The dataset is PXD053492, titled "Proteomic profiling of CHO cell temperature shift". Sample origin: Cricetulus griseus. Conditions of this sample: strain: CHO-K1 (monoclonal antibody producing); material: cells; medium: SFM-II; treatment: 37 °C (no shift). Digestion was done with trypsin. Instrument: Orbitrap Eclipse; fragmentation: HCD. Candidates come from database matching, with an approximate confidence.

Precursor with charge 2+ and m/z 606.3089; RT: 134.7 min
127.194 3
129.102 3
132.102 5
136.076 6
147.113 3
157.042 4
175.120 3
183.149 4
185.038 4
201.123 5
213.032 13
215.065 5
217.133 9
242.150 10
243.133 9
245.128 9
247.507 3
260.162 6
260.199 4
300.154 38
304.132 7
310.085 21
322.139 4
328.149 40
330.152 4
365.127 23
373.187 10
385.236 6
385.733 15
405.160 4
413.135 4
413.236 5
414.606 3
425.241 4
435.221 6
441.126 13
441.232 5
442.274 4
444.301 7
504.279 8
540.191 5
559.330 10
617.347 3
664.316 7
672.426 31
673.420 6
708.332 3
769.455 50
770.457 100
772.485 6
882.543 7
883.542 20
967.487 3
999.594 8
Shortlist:
* ISSFLC[Carbamidomethyl]PFQL (prob. 90%)
Formula: C57H86N12O15S
Error: -2.0 ppm
Intensity explained: 10%
Specificity: one end was not made by the enzyme
Order taken from the database: I1-S2, S3-F4, P7-F8
Ions assigned: 132.102 [y1]; 260.162 [y2]; 504.279 [y4]; 664.316 [y5]; 201.123 [b2]; 435.221 [b4]; 708.332 [b6]; 242.150 [y2-H2O]; 243.133 [y2-NH3]